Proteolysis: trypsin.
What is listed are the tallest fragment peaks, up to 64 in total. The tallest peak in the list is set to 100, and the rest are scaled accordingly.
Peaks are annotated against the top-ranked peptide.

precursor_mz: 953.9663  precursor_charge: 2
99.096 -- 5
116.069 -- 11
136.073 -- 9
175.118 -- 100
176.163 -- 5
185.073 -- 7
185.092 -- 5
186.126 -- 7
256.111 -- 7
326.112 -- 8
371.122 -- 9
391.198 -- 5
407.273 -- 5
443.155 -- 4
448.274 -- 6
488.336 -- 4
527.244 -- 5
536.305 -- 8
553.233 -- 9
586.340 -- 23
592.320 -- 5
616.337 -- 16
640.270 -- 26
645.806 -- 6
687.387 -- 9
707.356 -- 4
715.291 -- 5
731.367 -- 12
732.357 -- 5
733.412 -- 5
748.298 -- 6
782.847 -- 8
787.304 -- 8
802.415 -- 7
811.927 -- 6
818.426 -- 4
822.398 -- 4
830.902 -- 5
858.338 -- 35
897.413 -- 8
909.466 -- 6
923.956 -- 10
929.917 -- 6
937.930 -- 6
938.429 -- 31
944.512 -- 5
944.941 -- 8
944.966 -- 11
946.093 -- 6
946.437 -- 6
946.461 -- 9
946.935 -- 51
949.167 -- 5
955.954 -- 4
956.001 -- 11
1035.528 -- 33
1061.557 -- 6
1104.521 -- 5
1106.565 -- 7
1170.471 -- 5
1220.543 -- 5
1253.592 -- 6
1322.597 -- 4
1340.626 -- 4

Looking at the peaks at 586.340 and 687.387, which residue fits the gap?
The residue mass of threonine (T) is 101.048, which matches the gap of 101.047.

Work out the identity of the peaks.
y(1) +R (175.12), y(5) (616.34), y(6) +D (731.37), y(11) (1220.54), y(14)²⁺ +QDT (782.85), b(3) +(+229.16)-IQD (586.34), b(4) +T (687.39), b(8) (1061.56), precursor-H2O²⁺ (944.97), imm Y (136.07)

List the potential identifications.
1. (+229.16)-IQDTPGYGDDLNVDR (confident, 99%)

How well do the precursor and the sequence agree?
Taking 953.9708 as the calculated m/z, the error equals -4.8 ppm.

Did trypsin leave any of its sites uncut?
It has none.

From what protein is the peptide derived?
Septin-type G domain-containing protein (HaLaN_07646, A0A699YYE1, Haematococcus lacustris), residues 24 to 38; it is shared, with other genes numbering 1.